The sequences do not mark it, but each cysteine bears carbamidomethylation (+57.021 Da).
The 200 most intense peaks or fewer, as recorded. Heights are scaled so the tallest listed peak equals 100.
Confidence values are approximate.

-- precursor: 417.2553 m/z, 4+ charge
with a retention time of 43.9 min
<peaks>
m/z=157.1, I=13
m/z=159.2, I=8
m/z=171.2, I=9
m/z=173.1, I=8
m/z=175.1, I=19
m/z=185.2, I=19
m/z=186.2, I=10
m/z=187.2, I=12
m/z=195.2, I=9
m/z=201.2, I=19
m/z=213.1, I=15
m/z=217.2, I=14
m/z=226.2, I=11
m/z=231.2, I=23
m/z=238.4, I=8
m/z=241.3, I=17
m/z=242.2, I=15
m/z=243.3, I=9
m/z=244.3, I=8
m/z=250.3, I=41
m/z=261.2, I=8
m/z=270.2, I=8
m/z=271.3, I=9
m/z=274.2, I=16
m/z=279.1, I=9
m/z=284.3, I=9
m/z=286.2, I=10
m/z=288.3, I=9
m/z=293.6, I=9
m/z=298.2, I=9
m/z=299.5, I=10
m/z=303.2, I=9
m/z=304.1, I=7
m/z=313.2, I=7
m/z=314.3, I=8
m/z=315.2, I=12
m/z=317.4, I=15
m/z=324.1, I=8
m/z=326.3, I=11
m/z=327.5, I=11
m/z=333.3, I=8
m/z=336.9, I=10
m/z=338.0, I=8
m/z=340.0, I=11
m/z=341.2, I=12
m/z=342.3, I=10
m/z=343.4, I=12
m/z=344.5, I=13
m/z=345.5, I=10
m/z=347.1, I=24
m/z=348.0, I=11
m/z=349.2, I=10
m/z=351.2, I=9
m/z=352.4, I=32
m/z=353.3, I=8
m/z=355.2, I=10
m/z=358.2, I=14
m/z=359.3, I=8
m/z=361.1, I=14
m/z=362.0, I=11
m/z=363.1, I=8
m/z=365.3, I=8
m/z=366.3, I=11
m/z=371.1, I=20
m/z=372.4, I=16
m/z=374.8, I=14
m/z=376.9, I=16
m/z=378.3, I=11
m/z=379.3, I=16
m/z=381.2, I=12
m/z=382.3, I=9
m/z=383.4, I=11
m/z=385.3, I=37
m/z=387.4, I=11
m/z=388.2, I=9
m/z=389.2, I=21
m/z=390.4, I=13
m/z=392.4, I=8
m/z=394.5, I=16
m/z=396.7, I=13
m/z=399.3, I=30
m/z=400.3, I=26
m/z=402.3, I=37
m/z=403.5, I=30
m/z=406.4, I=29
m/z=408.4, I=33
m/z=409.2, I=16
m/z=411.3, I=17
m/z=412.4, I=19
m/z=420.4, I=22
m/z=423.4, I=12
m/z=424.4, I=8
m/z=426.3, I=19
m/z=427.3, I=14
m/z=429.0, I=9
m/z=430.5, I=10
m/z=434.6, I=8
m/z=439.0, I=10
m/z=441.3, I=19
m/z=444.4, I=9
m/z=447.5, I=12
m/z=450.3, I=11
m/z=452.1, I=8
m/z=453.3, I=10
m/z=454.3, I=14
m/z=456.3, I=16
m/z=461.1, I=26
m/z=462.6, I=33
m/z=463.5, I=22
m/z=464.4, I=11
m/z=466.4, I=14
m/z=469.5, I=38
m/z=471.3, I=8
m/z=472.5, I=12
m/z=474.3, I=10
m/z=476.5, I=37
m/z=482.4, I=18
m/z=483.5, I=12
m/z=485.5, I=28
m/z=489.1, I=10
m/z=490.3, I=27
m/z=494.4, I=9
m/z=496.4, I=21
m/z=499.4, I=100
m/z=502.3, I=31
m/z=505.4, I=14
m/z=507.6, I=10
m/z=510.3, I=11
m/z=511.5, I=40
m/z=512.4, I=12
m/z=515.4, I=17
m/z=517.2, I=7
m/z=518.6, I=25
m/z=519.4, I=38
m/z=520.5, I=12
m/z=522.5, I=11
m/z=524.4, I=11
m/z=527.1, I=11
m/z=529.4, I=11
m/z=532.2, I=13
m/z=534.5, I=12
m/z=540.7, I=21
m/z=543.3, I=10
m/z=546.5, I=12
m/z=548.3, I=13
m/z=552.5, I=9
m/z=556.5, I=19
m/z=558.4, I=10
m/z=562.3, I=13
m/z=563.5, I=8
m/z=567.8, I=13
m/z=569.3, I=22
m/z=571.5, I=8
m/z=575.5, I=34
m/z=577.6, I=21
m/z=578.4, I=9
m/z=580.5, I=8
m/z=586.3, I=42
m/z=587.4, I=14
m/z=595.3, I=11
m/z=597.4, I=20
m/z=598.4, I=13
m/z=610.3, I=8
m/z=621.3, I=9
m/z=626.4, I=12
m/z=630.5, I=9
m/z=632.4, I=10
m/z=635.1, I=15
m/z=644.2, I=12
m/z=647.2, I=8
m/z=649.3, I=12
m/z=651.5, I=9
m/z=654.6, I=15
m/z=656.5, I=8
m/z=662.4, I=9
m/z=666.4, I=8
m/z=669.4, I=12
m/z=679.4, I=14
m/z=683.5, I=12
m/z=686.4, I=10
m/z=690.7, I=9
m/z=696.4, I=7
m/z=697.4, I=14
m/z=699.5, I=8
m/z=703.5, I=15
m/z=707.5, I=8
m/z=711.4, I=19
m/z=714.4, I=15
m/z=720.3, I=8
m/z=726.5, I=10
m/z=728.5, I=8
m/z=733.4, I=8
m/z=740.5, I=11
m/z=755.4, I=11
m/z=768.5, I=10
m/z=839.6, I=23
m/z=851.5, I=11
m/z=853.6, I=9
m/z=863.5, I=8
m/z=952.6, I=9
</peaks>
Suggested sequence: LKIDKAVALQSPQVR
Estimated confidence: 0.99
Elemental formula: C74H132N22O21 | Theoretical neutral mass: 1664.9937 Da | Precursor mass error: -1.0 ppm | Matched intensity: 14% | Bonds covered: 10 of 14 | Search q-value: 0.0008 | Source protein: Cytochrome b-c1 complex subunit 2, mitochondrial (UQCRC2, A0A6J0U360) | Species: Pogona vitticeps | Measured neutral mass: 1664.992 Da | Stretches of unproven order: L1-I3, D4-A6
Annotated peaks: 499.4 = y4, 586.3 = y5, 250.3 = y4^2, 402.3 = y3, 575.5 = b11-18^2, 839.6 = b8, 175.1 = y1, 274.2 = y2, 714.4 = y6, 587.4 = y5 isotope, 669.4 = b6, 355.2 = b3, 768.5 = b7, 952.6 = b9, 580.5 = b5-18, 696.4 = y6-18

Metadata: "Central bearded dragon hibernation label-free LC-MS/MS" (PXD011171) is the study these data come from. Material from Pogona vitticeps was analysed. The digesting enzyme was trypsin. Mass spectrometer: Orbitrap Fusion Lumos. Fragments were measured at unit resolution, so match them within 0.5 m/z.